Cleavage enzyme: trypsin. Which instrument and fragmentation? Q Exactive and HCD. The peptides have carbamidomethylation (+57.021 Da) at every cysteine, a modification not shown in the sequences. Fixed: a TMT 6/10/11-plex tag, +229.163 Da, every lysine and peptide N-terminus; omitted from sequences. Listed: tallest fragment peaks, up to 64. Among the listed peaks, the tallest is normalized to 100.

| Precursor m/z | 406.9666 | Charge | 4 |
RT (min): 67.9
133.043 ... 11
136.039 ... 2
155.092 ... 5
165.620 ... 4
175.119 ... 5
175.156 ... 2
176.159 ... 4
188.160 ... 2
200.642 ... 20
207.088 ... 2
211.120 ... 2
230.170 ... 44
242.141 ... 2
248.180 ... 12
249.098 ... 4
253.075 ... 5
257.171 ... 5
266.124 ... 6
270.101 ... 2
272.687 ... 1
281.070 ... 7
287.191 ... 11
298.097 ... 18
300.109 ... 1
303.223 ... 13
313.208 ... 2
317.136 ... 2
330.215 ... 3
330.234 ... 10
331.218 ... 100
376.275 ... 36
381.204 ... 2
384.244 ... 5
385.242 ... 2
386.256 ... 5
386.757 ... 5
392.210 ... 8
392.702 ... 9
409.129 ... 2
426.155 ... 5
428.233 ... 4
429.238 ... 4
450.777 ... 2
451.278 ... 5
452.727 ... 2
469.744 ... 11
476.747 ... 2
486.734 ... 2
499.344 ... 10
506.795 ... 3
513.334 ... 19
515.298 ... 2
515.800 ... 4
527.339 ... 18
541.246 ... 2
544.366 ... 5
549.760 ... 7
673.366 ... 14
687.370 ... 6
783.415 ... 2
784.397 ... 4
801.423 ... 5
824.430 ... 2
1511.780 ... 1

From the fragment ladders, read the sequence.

The uncharged mass of the precursor at m/z 406.9666 (4+) is 1623.837 Da.

y series, read from the C-terminus, beginning at water plus a proton (19.018):
y1 376.275: +357.257 = K(+229.16)
y2 513.334: +137.059 = H
y3 673.366: +160.032 = C(+57.02)
y4 801.423: +128.057 = Q
What is left from the last y ion to MH+: 823.42 = a gap that this step does not resolve

b series | from N-terminus | start H+ (1.007):
b1 331.218: +330.211 = T with the terminal +229.16
b3 527.339: +196.121 = a gap that could be P + V
b4 687.370: +160.031 = C(+57.02)
b5 824.430: +137.060 = H

So far the sequence reads T{196.121}CHQCHK, with masses in place of the unread parts.

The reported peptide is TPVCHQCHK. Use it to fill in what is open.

196.121 = PV (calculated 196.121)
Its calculated mass is 1623.838 Da, and the precursor gives 1623.837.

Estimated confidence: 99%
Fragment annotation:
331.218,b(1)
230.170,whole tag
376.275,y(1)
513.334,y(2)
527.339,b(3)
298.097,internal CH
673.366,y(3)
303.223,a(1)
469.744,y(5)^2+
133.043,immonium C(cam)
499.344,a(3)
392.702,y(4)-NH3^2+
549.760,y(6)^2+
687.370,b(4)
266.124,internal HQ
257.171,y(2)^2+
426.155,internal CHQ
801.423,y(4)
784.397,y(4)-NH3
783.415,y(4)-H2O
824.430,b(5)
270.101,internal CH-CO
476.747,b(6)^2+
541.246,y(6)-NH3^2+